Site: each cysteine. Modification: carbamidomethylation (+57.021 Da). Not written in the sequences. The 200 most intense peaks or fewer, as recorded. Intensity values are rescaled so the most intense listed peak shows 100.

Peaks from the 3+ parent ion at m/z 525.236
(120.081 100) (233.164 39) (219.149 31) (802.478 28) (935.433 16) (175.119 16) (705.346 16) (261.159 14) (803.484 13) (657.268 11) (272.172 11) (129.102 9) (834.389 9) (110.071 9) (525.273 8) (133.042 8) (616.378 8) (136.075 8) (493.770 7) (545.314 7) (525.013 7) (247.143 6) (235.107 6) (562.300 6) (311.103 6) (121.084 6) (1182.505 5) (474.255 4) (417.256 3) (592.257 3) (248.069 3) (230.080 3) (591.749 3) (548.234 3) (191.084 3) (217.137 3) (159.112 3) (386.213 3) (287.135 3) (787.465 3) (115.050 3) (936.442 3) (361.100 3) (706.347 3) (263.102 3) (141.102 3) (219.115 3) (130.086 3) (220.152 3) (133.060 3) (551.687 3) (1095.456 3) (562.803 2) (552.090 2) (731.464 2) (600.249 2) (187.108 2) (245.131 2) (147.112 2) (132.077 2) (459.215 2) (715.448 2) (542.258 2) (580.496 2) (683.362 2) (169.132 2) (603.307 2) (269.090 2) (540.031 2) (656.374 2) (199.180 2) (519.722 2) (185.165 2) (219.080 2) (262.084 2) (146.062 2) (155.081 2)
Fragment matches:
y1: 175.12
y2: 417.26
y3: 545.31
y4: 705.35
y5: 834.39
y6: 935.43
y7: 1095.46
y7^2: 548.23
y8: 1182.51
y8^2: 591.75
y9^2: 657.27
b2: 261.16
y6-18^2: 459.22
a2: 233.16
int. MS-28: 191.08
int. LM-28: 217.14
int. MS: 219.08
int. LM: 245.13
int. SC: 248.07
int. CT: 262.08
immonium F: 120.08
immonium C(cam): 133.04
immonium F+i: 121.08
y4+i: 706.35
y6+i: 936.44
Putative peptide: FLMSCTECQK(gg)R (0.99)
Calculated monoisotopic mass: 1572.6847 Da; Taxon: Mus musculus; Precursor neutral mass: 1572.686 Da; Order not shown by the fragments: F1-L2

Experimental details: The sample material stems from Mus musculus. Sample conditions: material: macrophages; treatment: vehicle (PBS); extract: K-ε-GG ubiquitin remnant peptide enrichment. The sample was digested using trypsin. Instrument: Q Exactive, HCD.